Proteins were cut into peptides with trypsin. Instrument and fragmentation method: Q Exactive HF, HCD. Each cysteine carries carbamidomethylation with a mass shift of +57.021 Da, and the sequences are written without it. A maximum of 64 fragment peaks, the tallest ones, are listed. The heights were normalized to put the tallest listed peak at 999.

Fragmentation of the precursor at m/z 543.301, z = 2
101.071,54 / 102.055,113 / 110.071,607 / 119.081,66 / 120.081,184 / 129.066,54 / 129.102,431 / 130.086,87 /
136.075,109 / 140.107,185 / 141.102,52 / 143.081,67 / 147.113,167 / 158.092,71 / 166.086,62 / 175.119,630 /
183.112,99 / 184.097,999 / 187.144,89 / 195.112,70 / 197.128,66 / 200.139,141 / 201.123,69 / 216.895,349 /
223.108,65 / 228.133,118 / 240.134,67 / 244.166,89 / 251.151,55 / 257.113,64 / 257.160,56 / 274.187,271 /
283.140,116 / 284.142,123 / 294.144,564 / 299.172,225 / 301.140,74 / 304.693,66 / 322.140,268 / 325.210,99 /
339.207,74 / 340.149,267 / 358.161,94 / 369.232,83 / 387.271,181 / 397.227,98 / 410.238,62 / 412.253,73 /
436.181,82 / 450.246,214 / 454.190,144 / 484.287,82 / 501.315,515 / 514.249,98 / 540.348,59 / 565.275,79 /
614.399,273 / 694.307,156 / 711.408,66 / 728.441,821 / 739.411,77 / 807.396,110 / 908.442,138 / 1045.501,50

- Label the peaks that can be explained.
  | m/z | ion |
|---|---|
| 175.119 | y_1 |
| 274.187 | y_2 |
| 387.271 | y_3 |
| 501.315 | y_4 |
| 614.399 | y_5 |
| 728.441 | y_6 |
| 358.161 | b_2 |
| 158.092 | y_1-NH3 |
| 257.160 | y_2-NH3 |
| 484.287 | y_4-NH3 |
| 711.408 | y_6-NH3 |
| 340.149 | b_2-H2O |
| 454.190 | b_3-H2O |
| 284.142 | b_4-H2O++ |
| 102.055 | a_1 |

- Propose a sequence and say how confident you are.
    EK(+100.02)NINIVR: 0.90

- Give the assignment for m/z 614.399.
  What appears at m/z 614.399 is y_5, namely the last 5 residues (INIVR), charge 1+.

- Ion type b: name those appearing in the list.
  b2.

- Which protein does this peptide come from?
  Aconitate hydratase, mitochondrial (Aco2, Q99KI0), residues 49 to 56.

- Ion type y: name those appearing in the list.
  y1, y2, y3, y4, y5 and y6.